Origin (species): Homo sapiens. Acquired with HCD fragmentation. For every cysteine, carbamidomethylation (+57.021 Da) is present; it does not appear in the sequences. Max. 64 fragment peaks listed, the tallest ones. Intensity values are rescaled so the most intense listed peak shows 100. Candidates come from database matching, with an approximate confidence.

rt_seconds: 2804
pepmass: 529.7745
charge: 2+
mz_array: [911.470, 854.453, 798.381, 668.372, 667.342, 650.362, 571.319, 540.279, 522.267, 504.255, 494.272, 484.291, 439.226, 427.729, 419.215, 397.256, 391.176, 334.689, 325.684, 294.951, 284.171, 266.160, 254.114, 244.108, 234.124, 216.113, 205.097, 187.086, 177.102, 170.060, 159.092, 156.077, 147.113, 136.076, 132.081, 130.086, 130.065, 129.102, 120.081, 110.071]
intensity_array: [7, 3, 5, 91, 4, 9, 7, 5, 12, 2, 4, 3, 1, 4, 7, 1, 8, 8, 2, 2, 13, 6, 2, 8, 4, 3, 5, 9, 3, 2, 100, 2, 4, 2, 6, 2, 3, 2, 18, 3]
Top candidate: FGWPSSLHK
Estimated confidence: 99%
Modified residues: none | Formula: C51H71N13O12 | Calculated mass: 1057.5345 Da | Intensity explained: 89% | From protein: Zinc finger protein 556 (ZNF556, Q9HAH1) | Taxon: Homo sapiens | Measured neutral mass: 1057.534 Da | Residues whose order the peaks leave open: none
Annotated peaks: 110.071 (imm H) | 120.081 (imm F) | 129.102 (y_1-H2O+) | 130.086 (y_1-NH3+) | 147.113 (y_1+) | 159.092 (imm W) | 177.102 (a_2+) | 187.086 (b_2-H2O+) | 205.097 (b_2+) | 216.113 (GW-CO internal) | 244.108 (GW internal) | 266.160 (y_2-H2O+) | 284.171 (y_2+) | 325.684 (y_6-H2O++) | 334.689 (y_6++) | 391.176 (b_3+) | 397.256 (y_3+) | 419.215 (y_7-NH3++) | 427.729 (y_7++) | 484.291 (y_4+) | 522.267 (PSSLH internal) | 571.319 (y_5+) | 650.362 (y_6-H2O+) | 668.372 (y_6+) | 854.453 (y_7+) | 911.470 (y_8+)